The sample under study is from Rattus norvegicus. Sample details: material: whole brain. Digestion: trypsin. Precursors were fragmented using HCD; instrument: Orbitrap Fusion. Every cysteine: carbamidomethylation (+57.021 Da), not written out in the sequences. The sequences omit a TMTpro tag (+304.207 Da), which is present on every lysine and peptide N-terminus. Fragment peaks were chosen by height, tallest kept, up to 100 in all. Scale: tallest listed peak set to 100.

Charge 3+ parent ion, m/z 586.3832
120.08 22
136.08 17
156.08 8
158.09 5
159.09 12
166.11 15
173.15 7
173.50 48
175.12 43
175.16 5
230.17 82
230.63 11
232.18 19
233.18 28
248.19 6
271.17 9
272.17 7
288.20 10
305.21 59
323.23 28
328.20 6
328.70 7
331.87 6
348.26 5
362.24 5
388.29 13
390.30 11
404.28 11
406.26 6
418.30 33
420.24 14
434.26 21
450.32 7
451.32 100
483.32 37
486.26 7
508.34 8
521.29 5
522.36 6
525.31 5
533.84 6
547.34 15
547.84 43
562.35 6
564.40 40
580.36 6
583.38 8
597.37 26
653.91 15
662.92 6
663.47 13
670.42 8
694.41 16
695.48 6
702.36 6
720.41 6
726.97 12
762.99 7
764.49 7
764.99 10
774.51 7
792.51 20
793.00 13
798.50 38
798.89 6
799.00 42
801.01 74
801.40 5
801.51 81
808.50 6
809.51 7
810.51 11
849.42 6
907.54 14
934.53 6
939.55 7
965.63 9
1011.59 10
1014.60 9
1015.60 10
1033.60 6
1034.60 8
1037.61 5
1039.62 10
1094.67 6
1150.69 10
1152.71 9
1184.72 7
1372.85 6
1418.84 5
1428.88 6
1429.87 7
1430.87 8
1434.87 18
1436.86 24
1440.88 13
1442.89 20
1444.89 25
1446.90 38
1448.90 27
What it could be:
1. LKDEVLK | 99%
Formula: C62[13C]21H144N12[15N]6O21
Theoretical neutral mass: 1756.1280 Da
Mass error: -0.1 ppm
Matched intensity: 27%
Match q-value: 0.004
Neutral mass: 1756.128 Da
Order not fixed by the main ion series: none
Fragment matches:
* 305.21 = intact tag
* 390.30 = a1
* 418.30 = b1
* 451.32 = y1
* 483.32 = b3++
* 547.84 = b4++
* 564.40 = y2
* 597.37 = b5++
* 653.91 = b6++
* 663.47 = y3
* 670.42 = y6++
* 774.51 = y4-H2O
* 792.51 = y4
* 907.54 = y5
* 965.63 = b3
* 1094.67 = b4